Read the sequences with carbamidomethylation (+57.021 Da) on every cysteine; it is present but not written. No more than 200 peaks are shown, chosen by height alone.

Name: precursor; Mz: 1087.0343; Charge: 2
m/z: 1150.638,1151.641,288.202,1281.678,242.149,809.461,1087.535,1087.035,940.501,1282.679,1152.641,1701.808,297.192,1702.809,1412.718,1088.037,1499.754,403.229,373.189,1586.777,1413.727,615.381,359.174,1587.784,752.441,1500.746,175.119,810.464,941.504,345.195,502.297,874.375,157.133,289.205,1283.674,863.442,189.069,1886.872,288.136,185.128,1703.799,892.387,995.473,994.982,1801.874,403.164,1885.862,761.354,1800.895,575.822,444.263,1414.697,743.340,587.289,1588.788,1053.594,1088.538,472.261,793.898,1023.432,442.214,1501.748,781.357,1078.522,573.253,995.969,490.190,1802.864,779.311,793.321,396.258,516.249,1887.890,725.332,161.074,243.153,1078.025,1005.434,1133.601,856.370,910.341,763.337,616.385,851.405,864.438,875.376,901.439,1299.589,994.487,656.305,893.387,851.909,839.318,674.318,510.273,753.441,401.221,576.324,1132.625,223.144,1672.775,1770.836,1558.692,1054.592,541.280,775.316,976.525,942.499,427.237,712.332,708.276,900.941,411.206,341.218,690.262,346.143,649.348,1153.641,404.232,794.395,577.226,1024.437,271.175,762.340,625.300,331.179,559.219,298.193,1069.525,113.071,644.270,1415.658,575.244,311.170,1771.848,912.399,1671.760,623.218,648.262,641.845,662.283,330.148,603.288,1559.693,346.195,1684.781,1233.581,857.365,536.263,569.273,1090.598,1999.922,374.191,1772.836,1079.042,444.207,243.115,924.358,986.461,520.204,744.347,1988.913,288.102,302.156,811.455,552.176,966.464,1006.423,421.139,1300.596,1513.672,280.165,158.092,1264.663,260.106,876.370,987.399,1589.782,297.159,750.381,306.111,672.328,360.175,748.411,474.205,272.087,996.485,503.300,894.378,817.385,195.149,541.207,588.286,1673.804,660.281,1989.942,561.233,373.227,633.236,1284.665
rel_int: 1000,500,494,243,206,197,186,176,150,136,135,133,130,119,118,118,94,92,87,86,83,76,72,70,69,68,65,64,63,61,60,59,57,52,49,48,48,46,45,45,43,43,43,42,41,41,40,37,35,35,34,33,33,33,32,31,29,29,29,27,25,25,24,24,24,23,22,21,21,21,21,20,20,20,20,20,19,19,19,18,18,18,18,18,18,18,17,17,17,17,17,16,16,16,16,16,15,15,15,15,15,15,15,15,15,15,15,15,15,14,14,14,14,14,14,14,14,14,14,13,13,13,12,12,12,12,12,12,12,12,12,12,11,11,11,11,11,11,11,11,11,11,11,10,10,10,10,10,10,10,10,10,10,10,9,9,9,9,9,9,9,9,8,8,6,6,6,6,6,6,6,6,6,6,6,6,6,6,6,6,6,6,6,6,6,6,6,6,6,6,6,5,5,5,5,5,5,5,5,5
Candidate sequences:
  AIGMVDSSMMPIMGHLVDLR, 99%
Bonds covered: 18 of 19; Protein match: Chromaffin granule amine transporter (SLC18A1, P54219); Residues: 402-421
Explained peaks: 175.119: y1 | 288.202: y2 | 403.229: y3 | 502.297: y4 | 615.381: y5 | 752.441: y6 | 809.461: y7 | 940.501: y8 | 1053.594: y9 | 1150.638: y10 | 575.822: y10^2 | 1281.678: y11 | 1412.718: y12 | 1499.754: y13 | 750.381: y13^2 | 1586.777: y14 | 793.898: y14^2 | 1701.808: y15 | 851.405: y15^2 | 900.941: y16^2 | 966.464: y17^2 | 994.982: y18^2 | 185.128: b2 | 242.149: b3 | 373.189: b4 | 472.261: b5 | 587.289: b6 | 674.318: b7 | 761.354: b8 | 892.387: b9 | 1023.432: b10 | 1558.692: b15 | 1671.760: b16 | 1770.836: b17 | 1885.862: b18 | 158.092: y1-17 | 271.175: y2-17 | 1132.625: y10-18 | 1133.601: y10-17 | 1264.663: y11-17 | 1684.781: y15-17 | 986.461: y18-17^2 | 569.273: b6-18 | 656.305: b7-18 | 743.340: b8-18 | 874.375: b9-18 | 157.133: a2 | 345.195: a4 | 444.263: a5 | 1078.025: precursor-18^2 | 1087.035: precursor^2 | 161.074: int. GM-28 | 189.069: int. GM | 288.102: int. SSM-18 | 288.136: int. GMV | 306.111: int. SSM | 346.143: int. MVD | 401.221: int. IGMV | 403.164: int. GMVD | 421.139: int. DSSM | 536.263: int. PIMGH | 649.348: int. PIMGHL | 243.153: b3+i | 289.205: y2+i | 346.195: a4+i | 374.191: b4+i | 404.232: y3+i | 503.300: y4+i | 576.324: y10^2+i | 616.385: y5+i | 744.347: b8-18+i | 753.441: y6+i | 794.395: y14^2+i | 810.464: y7+i | 851.909: y15^2+i | 875.376: b9-18+i | 893.387: b9+i | 901.439: y16^2+i | 941.504: y8+i | 942.499: y8+2i | 1024.437: b10+i | 1054.592: y9+i | 1078.522: precursor-18^2+i | 1087.535: precursor^2+i | 1088.037: precursor^2+2i | 1088.538: precursor^2+3i | 1151.641: y10+i | 1152.641: y10+2i | 1153.641: y10+3i | 1282.679: y11+i | 1283.674: y11+2i | 1413.727: y12+i | 1500.746: y13+i | 1501.748: y13+2i | 1559.693: b15+i | 1587.784: y14+i | 1588.788: y14+2i | 1589.782: y14+3i | 1672.775: b16+i | 1702.809: y15+i | 1703.799: y15+2i | 1771.848: b17+i | 1772.836: b17+2i | 1886.872: b18+i | 1887.890: b18+2i

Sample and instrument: This one is from Homo sapiens. Fragmentation | HCD.